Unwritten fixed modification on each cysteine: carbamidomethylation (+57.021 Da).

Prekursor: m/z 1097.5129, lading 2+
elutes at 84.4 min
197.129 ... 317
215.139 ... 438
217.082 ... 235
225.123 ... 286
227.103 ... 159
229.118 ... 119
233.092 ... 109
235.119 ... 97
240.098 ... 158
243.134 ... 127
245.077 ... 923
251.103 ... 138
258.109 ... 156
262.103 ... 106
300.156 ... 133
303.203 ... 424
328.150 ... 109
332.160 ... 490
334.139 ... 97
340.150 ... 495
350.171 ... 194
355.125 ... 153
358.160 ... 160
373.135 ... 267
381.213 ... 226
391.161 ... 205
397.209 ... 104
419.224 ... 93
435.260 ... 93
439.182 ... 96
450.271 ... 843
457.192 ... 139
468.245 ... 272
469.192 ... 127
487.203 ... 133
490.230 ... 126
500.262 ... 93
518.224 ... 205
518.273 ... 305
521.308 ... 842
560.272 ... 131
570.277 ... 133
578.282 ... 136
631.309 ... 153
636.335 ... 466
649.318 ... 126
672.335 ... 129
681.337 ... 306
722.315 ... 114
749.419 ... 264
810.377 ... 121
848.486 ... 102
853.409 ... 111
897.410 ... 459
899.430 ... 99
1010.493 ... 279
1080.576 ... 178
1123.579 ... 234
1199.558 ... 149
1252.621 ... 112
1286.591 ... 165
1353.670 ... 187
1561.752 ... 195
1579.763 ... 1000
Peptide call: EIDEQPETELLSEYHSFK (confidence 99%)
Formula: C97H144N22O36 | Precursor error: -0.1 ppm | Share of listed intensity explained: 40% | Backbone bonds with an ion: 13 of 17 | Taxon: Staphylococcus aureus | Residues whose order the peaks leave open: E1-I2, P6-E7, S16-K18
Explained peaks:
mz,ion
1579.76,y13
340.15,b3-18
897.41,y7
215.14,a2
681.34,y5
518.27,y4
225.12,b2-18
1010.49,y8
373.14,internal DEQ
1123.58,y9
381.21,y3
1561.75,y13-18
1353.67,y11
358.16,b3
355.13,internal DEQ-18
457.19,internal PETE
487.20,b4
570.28,internal PETEL
243.13,b2
469.19,b4-18
810.38,y6
1252.62,y10
328.15,internal PET
500.26,y4-18

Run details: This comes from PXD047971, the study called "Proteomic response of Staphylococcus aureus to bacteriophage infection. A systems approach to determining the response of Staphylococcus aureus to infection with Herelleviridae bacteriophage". Taxon: Staphylococcus aureus. Peptides were generated by digestion with trypsin. What were the spectra measured on? Q Exactive HF.